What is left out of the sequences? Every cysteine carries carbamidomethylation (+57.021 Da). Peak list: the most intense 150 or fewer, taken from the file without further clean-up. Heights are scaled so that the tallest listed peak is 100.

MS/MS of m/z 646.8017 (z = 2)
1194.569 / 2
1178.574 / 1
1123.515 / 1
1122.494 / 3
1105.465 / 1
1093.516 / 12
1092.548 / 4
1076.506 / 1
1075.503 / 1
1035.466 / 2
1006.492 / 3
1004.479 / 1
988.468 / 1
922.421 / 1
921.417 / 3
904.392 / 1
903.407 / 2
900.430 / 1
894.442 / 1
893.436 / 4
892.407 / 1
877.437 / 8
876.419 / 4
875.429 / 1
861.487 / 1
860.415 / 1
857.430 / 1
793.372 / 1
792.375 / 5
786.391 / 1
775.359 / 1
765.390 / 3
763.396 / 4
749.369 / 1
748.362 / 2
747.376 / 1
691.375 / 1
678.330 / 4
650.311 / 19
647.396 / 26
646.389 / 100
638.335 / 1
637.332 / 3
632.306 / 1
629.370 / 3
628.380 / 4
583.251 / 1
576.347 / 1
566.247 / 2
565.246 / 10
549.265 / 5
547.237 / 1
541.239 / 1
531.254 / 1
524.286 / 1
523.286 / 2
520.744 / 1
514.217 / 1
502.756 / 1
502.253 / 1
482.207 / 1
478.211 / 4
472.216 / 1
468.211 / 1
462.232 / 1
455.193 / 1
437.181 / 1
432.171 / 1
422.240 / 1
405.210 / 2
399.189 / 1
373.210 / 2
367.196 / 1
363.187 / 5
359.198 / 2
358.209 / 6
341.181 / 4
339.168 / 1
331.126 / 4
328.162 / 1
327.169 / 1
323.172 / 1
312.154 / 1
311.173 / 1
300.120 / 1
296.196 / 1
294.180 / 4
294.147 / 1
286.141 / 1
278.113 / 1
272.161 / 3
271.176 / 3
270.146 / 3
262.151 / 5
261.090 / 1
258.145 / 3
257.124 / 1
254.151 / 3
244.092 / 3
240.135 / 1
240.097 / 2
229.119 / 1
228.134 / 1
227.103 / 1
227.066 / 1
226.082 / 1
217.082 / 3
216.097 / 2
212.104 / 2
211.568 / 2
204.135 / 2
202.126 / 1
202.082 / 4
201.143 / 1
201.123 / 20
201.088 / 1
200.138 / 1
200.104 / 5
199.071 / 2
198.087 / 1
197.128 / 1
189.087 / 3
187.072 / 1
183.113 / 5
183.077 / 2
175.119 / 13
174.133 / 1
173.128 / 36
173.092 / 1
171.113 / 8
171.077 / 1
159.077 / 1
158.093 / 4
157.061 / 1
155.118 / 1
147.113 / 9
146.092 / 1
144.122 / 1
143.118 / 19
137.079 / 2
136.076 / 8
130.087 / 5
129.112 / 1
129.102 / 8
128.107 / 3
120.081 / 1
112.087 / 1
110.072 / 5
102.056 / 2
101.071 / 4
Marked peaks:
y1 +K: 147.11
y3 +SE: 363.19
y4 +D: 478.21
y5 +S: 565.25
y6 +L: 678.33
y7 +N: 792.38
y8 +E: 921.42
y9 +N: 1035.47
y10 +S: 1122.49
b2 +GL: 171.11
b3 +S: 258.15
y1-18: 129.10
y1-17: 130.09
y5-18: 547.24
y8-18: 903.41
y8-17: 904.39
y10-17: 1105.47
b3-18: 240.14
a2: 143.12
int. SNE: 331.13
Imm-E: 102.06
a2 iso1: 144.12
y5 iso1: 566.25
y7 iso1: 793.37
y8 iso1: 922.42
Candidates, best first: {"GLSNENLSDSEK": "very high"}
Mods: none; Precursor error: -0.3 ppm; Cleavages seen: 9 of 11; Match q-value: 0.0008; Observed mass: 1291.589 Da
Apparently also in the isolation window: SIAQQQNTQFK [z=2] - b2 201.12, b3 272.16, y2 294.18, y3 422.24, y4 523.29, y5 637.33, y6 765.39, y9 1092.55

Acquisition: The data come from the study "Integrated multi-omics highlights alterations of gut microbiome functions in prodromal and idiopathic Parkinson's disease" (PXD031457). Experimental condition: organism: human gut metagenome; material: feces. Digestion was done with trypsin. Instrument of acquisition: Q Exactive HF.